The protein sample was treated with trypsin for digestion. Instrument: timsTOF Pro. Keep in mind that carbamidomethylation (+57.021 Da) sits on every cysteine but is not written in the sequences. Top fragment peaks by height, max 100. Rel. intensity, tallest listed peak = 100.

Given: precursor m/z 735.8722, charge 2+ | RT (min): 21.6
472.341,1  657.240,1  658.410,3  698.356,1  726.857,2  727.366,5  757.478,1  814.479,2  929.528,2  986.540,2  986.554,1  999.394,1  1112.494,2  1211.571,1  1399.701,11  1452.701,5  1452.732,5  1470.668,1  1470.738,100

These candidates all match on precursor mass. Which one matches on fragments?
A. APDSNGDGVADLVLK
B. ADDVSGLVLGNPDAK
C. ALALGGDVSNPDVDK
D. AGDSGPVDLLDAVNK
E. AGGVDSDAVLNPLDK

A, sequence APDSNGDGVADLVLK. The b and y ion matches total 10 for A, 1 for B, 1 for C, 2 for D and 1 for E.

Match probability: 0.99
Explained peaks: y4 472.341, b7 657.240, y6 658.410, prec-H2O²⁺ 726.857, prec-NH3²⁺ 727.366, y7 757.478, y9 929.528, y10 986.554, b11 999.394, b12 1112.494, b13 1211.571, y14 1399.701, prec 1470.738